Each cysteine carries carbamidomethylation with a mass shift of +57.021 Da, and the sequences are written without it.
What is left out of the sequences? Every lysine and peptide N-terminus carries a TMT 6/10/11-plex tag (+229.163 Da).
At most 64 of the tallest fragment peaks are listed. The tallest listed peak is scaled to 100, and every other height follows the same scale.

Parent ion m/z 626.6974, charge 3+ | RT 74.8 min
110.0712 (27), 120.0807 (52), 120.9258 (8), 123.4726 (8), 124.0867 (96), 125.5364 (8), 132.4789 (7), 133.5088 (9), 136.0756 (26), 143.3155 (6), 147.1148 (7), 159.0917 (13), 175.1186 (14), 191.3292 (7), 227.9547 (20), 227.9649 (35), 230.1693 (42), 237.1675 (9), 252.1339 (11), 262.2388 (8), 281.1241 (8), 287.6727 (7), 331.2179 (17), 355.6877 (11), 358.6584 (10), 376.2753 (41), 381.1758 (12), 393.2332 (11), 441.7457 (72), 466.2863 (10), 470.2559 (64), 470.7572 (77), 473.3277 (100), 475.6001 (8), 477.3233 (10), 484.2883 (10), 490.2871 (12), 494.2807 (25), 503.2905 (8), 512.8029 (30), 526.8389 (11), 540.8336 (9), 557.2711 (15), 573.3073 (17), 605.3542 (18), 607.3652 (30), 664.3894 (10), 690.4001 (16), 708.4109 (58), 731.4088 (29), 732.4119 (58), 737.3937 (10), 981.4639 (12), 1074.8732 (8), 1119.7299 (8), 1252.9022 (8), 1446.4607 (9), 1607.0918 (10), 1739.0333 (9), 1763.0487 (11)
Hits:
1. TYITPPGEGFLPK, 99%
Formula: C84[13C]8H142N16[15N]2O23 | Calculated mass: 1877.0704 Da | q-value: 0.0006 | Organism: Drosophila melanogaster | Measured neutral mass: 1877.070 Da
Labelled peaks: 120.0807 F immonium; 136.0756 Y immonium; 230.1693 tag ion; 237.1675 y2^2; 252.1339 PPG internal; 331.2179 b1; 376.2753 y1; 381.1758 PPGE internal; 466.2863 a2; 473.3277 y2; 494.2807 b2; 607.3652 b3; 690.4001 b4-18; 708.4109 b4

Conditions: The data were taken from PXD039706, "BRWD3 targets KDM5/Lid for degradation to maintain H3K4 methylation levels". Sample: Drosophila melanogaster. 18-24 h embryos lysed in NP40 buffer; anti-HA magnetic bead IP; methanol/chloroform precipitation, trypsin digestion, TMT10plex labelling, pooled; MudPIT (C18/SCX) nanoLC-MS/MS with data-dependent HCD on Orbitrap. Experimental condition: material: embryos; time: 18-24 h after egg laying; extract: anti-HA immunoprecipitation; mixed conditions: BRWD3-HA IP and Oregon-R control IP, 3 replicates each. Protease for the digest: trypsin. Acquisition details: instrument Orbitrap Fusion, fragmentation HCD.